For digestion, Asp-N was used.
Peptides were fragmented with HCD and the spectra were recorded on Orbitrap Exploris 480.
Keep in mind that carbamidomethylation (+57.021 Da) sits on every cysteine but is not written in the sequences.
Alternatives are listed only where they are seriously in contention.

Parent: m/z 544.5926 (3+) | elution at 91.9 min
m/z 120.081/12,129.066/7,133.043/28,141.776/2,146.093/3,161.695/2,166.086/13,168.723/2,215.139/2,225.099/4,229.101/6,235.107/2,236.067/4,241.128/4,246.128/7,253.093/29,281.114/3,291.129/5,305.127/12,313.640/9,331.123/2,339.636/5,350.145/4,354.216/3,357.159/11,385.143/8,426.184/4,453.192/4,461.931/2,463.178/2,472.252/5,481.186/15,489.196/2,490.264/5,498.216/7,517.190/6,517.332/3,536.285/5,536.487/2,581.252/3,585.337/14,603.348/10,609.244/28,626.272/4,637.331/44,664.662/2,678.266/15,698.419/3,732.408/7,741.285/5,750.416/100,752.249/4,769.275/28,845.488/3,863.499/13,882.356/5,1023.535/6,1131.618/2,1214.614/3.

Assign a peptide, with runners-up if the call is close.
DHPMQCILTRVDF
Confidence in the match: firm, 99%

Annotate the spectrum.
| m/z | ion |
|---|---|
| 750.42 | y6 |
| 637.33 | y5 |
| 253.09 | b2 |
| 609.24 | b5 |
| 769.28 | b6 |
| 133.04 | imm. C(cam) |
| 481.19 | b4 |
| 166.09 | y1 |
| 863.50 | y7 |
| 120.08 | imm. F |
| 305.13 | b5^2 |
| 357.16 | internal PMQ |
| 385.14 | b6^2 |
| 732.41 | y6-18 |
| 517.19 | internal PMQC |
| 1023.54 | y8 |
| 229.10 | internal PM |
| 741.29 | a6 |
| 882.36 | b7 |
| 536.29 | y4 |
| 472.25 | internal TRVD |
| 350.15 | b3 |
| 225.10 | a2 |
| 752.25 | b6-17 |
| 453.19 | a4 |
| 281.11 | y2 |
| 581.25 | a5 |
| 845.49 | y7-18 |
| 463.18 | b4-18 |
| 215.14 | internal LT |

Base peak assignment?
m/z: 750.416 | Ion: y6 | Description: the last 6 residues (LTRVDF), charge 1+

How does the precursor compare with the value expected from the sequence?
Computed m/z 544.5938, giving -2.2 ppm error.

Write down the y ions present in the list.
y1, y2, y4, y5, y6, y7 and y8.